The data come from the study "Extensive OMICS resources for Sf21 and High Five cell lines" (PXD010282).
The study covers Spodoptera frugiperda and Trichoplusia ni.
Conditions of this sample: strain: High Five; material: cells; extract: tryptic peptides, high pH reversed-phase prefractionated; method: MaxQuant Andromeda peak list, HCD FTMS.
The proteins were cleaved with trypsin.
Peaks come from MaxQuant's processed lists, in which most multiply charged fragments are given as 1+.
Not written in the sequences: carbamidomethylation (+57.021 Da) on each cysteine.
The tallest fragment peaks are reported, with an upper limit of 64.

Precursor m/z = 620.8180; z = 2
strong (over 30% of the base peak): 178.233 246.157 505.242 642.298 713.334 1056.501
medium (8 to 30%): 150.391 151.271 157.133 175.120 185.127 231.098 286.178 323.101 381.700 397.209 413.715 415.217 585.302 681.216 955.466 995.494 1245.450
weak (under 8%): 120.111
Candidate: ALTEIAHGSDAR
P(correct): 0.99
Elemental formula: C51H85N17O19; Bonds covered: 10 of 11; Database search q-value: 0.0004; Measured neutral mass: 1239.621 Da; Specificity: one end was not made by the enzyme
Annotation:
157.133 → a2
175.120 → y1
185.127 → b2
231.098 → internal TE
246.157 → y2
286.178 → b3
397.209 → b8^2
413.715 → y8^2
415.217 → b4
505.242 → y5
585.302 → y11^2
642.298 → y6
713.334 → y7
955.466 → y9
995.494 → b10
1056.501 → y10